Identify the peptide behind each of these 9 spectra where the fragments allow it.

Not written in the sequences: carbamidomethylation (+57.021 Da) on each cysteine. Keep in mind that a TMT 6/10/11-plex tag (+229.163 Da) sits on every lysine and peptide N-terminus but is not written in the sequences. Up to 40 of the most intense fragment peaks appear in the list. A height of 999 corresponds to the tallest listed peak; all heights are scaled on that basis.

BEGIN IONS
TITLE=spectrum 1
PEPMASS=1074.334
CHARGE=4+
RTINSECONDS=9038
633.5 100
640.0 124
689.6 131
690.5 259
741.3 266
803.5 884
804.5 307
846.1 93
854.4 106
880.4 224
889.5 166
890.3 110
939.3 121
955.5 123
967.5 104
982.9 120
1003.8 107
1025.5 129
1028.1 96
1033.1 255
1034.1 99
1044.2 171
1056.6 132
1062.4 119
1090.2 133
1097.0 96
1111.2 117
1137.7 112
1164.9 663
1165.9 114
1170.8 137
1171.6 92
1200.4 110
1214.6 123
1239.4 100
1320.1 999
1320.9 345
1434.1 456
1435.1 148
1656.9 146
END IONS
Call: AEFILPN[Deamidated]GQEVDLPISYLTSVSSLIVWHPANPAEK
Confidence: 0.70
Measured neutral mass: 4293.307 Da
Peak labels: 640.0 -> y(9)++; 690.5 -> b(4); 803.5 -> b(5); 804.5 -> b(5) isotope; 846.1 -> y(13)++; 880.4 -> y(22)+++; 889.5 -> y(14)++; 939.3 -> y(15)++; 955.5 -> y(7); 982.9 -> y(16)++; 1033.1 -> y(17)++; 1164.9 -> y(30)+++; 1214.6 -> y(20)++; 1320.1 -> y(22)++; 1434.1 -> y(24)++; 1656.9 -> b(13)

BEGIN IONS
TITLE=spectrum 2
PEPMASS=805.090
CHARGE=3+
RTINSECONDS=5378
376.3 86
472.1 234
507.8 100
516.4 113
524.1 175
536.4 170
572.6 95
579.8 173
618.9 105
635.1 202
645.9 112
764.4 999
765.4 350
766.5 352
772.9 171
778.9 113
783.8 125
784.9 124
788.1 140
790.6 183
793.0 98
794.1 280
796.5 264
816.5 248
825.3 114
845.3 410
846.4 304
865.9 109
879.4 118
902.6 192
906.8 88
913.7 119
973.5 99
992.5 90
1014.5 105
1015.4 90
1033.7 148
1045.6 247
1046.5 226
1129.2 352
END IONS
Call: TQGGASNPALQIGSHPMCK at M+1
Confidence: 0.75
Alternative assignments: TQGGASN[Deamidated]PALQIGSHPMCK, 0.05
The 1 Da shift has two readings: isotope or deamidation.
Measured neutral mass: 2412.248 Da (M+1 peak)
Peak labels, assuming the first: 376.3 -> y(1); 516.4 -> b(3); 536.4 -> y(2); 618.9 -> b(11)-H2O++; 764.4 -> y(4); 765.4 -> y(4) isotope; 825.3 -> b(15)++; 845.3 -> b(7); 1045.6 -> y(7)

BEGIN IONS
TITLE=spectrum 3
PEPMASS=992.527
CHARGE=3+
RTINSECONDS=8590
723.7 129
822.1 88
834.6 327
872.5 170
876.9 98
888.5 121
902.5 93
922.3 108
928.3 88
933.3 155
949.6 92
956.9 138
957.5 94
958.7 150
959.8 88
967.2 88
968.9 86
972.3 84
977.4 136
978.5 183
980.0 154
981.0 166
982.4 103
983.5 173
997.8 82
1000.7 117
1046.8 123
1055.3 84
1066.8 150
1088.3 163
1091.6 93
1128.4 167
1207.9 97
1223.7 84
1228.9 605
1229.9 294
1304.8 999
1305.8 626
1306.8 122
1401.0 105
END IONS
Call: IINTEQYMHSLTWQQALTGLLER at M+1
Confidence: 0.90
Modifications: only the fixed ones; Measured neutral mass: 2974.559 Da (M+1 peak)
Peak labels: 822.1 -> b(12)-H2O++; 834.6 -> y(21)-H2O+++; 872.5 -> y(8); 876.9 -> y(15)++; 983.5 -> y(9)-NH3; 1000.7 -> y(9); 1088.3 -> y(18)++; 1091.6 -> b(7); 1401.0 -> b(22)++

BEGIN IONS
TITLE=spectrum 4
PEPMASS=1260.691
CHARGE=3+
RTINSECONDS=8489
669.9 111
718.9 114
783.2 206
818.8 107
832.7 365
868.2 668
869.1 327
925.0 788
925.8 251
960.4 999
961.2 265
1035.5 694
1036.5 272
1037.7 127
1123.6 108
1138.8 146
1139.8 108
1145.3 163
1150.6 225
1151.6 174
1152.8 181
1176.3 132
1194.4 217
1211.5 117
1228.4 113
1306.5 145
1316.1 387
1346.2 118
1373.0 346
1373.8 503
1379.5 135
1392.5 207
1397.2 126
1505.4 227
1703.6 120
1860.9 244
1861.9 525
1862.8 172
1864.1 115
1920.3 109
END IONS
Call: KGPAPELQGVEVALAPEELELDPMAMTQK at M+1
Confidence: 0.70
Alternative assignments: KGPAPELQ[Deamidated]GVEVALAPEELELDPMAMTQK, 0.20
The 1 Da shift has two readings: isotope or deamidation.
Measured neutral mass: 3779.051 Da (M+1 peak)
Peak labels, assuming the first: 783.2 -> b(11)++; 832.7 -> b(12)++; 868.2 -> b(13)++; 925.0 -> b(14)++; 960.4 -> b(15)++; 1035.5 -> y(7); 1036.5 -> y(7) isotope; 1123.6 -> a(7); 1150.6 -> y(8); 1194.4 -> b(19)++; 1373.0 -> b(22)++; 1392.5 -> y(10); 1860.9 -> y(14)

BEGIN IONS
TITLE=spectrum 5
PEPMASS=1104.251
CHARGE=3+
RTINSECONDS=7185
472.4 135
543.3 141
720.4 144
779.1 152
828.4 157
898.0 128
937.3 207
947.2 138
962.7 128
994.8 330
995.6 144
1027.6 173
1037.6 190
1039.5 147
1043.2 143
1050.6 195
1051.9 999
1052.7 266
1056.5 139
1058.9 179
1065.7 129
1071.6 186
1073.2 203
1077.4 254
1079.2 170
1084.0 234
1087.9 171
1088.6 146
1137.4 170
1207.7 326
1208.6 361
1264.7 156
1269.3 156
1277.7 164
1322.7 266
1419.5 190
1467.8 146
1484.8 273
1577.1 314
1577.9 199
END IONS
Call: IEANVNSVVTEEKDDAVTSAGSEEK at M+2
Confidence: 0.85
Modifications: only the fixed ones; Measured neutral mass: 3309.731 Da (M+2 peak)
Peak labels: 472.4 -> b(2); 543.3 -> b(3); 898.0 -> y(13)++; 962.7 -> y(14)++; 1037.6 -> y(8); 1039.5 -> b(8)-NH3; 1051.9 -> b(15)++; 1056.5 -> b(8); 1077.4 -> y(16)++; 1207.7 -> y(10); 1322.7 -> y(11); 1419.5 -> y(23)++

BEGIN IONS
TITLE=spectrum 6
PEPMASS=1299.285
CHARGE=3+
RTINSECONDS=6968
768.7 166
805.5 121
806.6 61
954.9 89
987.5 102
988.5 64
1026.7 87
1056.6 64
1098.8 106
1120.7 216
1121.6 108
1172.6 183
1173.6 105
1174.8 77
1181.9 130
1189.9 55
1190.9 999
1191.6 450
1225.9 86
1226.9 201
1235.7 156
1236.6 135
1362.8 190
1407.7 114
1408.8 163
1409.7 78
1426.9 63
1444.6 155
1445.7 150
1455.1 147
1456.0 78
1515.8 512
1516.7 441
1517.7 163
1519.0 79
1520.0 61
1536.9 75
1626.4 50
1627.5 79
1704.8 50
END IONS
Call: EEGVSQQGQGAGSAPSGSGSSWVQGDDPSMSLTQK at M+1
Confidence: 0.60
Alternative assignments: EEGVSQQGQGAGSAPSGSGSSWVQ[Deamidated]GDDPSMSLTQK, 0.15; EEGVSQQGQGAGSAPSGSGSSWVQGDDPSMSLTQ[Deamidated]K, 0.05
Measured neutral mass: 3894.833 Da (M+1 peak)
Peak labels, assuming the first: 768.7 -> y(12)++; 805.5 -> y(5); 806.6 -> y(5) isotope; 987.5 -> b(7); 988.5 -> b(7) isotope; 1026.7 -> y(17)++; 1098.8 -> y(19)++; 1120.7 -> y(8); 1121.6 -> y(8) isotope; 1172.6 -> b(9); 1173.6 -> b(9) isotope; 1190.9 -> y(21)++; 1225.9 -> y(22)++; 1235.7 -> y(9); 1236.6 -> y(9) isotope; 1407.7 -> y(11); 1444.6 -> b(13); 1445.7 -> b(13) isotope; 1455.1 -> y(28)++; 1515.8 -> b(14); 1516.7 -> b(14) isotope; 1519.0 -> y(29)++; 1536.9 -> b(30)-H2O++; 1626.4 -> y(31)++

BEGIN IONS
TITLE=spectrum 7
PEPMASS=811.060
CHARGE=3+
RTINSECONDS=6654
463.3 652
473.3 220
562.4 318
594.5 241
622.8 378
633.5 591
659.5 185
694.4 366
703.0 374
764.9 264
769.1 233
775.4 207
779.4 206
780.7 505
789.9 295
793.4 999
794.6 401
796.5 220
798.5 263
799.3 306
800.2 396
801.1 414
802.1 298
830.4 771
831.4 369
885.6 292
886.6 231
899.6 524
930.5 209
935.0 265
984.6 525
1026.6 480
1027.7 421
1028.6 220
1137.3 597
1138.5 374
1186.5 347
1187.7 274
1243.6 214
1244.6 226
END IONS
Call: GWWGNPVCGPCHCAVSK at M+1
Confidence: 0.99
Modifications: only the fixed ones; Measured neutral mass: 2430.158 Da (M+1 peak)
Peak labels: 463.3 -> y(2); 473.3 -> b(2); 562.4 -> y(3); 594.5 -> y(8)++; 622.8 -> y(9)++ or b(9)++; 633.5 -> y(4); 659.5 -> b(3); 703.0 -> y(10)++; 775.4 -> y(5)-H2O; 793.4 -> y(5); 794.6 -> y(5) isotope; 801.1 -> y(12)++; 830.4 -> b(5); 831.4 -> b(5) isotope; 899.6 -> b(13)++; 930.5 -> y(6); 935.0 -> b(14)++; 984.6 -> b(15)++; 1026.6 -> b(7); 1186.5 -> b(8); 1243.6 -> b(9); 1244.6 -> y(9)

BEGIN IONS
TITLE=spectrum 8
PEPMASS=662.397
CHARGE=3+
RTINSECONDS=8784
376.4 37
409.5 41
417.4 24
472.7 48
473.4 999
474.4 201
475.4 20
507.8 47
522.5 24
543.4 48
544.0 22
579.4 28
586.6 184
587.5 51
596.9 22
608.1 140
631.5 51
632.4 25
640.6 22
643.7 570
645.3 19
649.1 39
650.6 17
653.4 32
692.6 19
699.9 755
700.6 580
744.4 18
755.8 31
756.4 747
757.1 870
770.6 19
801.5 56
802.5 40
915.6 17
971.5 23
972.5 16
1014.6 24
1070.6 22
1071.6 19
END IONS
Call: DIADVTAVAEAILPK at M+1
Confidence: 0.99
Modifications: only the fixed ones; Measured neutral mass: 1984.169 Da (M+1 peak)
Peak labels: 376.4 -> y(1); 473.4 -> y(2); 474.4 -> y(2) isotope; 507.8 -> b(8)++; 543.4 -> b(9)++; 586.6 -> y(3); 587.5 -> y(3) isotope; 608.1 -> b(10)++; 643.7 -> b(11)++; 699.9 -> b(12)++; 756.4 -> b(13)++; 915.6 -> b(7); 1014.6 -> b(8)

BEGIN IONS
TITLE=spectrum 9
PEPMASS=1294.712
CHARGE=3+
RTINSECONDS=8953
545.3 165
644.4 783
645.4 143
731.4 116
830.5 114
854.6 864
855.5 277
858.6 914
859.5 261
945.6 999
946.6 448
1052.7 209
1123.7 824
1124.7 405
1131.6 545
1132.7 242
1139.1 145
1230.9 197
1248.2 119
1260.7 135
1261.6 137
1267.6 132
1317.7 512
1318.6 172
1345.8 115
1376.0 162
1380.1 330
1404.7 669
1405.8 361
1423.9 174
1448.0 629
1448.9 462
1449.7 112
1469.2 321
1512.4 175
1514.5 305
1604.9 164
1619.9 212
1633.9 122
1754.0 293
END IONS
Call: ITTVPLPTAPNIPIIDYEVSISGEWSPWQAK at M+1
Confidence: 0.85
Modifications: only the fixed ones; Measured neutral mass: 3881.114 Da (M+1 peak)
Peak labels: 545.3 -> b(3); 644.4 -> b(4); 645.4 -> b(4) isotope; 854.6 -> b(6); 855.5 -> b(6) isotope; 858.6 -> y(5); 859.5 -> y(5) isotope; 945.6 -> y(6); 946.6 -> y(6) isotope; 1052.7 -> b(8); 1123.7 -> b(9); 1124.7 -> b(9) isotope; 1131.6 -> y(7); 1132.7 -> y(7) isotope; 1139.1 -> b(19)++; 1260.7 -> y(8); 1317.7 -> y(9); 1318.6 -> y(9) isotope; 1376.0 -> b(24)++; 1380.1 -> y(22)++; 1404.7 -> y(10); 1405.8 -> y(10) isotope; 1448.0 -> b(12); 1448.9 -> b(12) isotope; 1469.2 -> b(25)++; 1512.4 -> b(26)++; 1514.5 -> y(25)++; 1604.9 -> y(12)

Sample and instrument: Biological source: Homo sapiens. The study used BioID2 proximity labeling in intact cells to find proteins that selectively interact with the GTP-bound (active) form of Gαi1. Biotinylated proteins from cells expressing BioID2-tagged Gαi1 constructs, including a constitutively active mutant, were compared by TMT 10-plex quantitative proteomics. All conditions are multiplexed in one pooled, fractionated sample. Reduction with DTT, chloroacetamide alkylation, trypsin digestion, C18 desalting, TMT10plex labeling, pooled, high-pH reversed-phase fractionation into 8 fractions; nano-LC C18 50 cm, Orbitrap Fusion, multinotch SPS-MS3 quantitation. Digest: trypsin. Mass spectrometer: Orbitrap Fusion. Fragmentation method: CID. Expect fragment mass errors of up to 0.5 m/z.